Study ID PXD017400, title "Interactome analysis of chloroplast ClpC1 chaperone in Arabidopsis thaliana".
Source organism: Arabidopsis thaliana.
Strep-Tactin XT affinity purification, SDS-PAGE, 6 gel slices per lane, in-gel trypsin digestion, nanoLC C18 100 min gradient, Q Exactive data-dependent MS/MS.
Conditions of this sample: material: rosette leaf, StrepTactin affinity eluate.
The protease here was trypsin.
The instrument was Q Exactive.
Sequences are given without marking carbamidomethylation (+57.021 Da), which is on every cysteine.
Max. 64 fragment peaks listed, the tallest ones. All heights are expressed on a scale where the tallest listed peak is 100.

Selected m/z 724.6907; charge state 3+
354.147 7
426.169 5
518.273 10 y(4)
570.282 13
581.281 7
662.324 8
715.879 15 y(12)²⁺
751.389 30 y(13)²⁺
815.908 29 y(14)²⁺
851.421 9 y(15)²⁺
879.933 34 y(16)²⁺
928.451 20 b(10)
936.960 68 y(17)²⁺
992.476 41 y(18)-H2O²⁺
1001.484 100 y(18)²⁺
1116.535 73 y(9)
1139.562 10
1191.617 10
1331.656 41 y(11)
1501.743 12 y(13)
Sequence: AVENGAEAVSKPEDKEWGQK [near certain]
Mods: none
Matched intensity: 89%
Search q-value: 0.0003
Precursor neutral mass: 2171.050 Da
Order taken from the database: A1-V2, P12-E16, W17-K20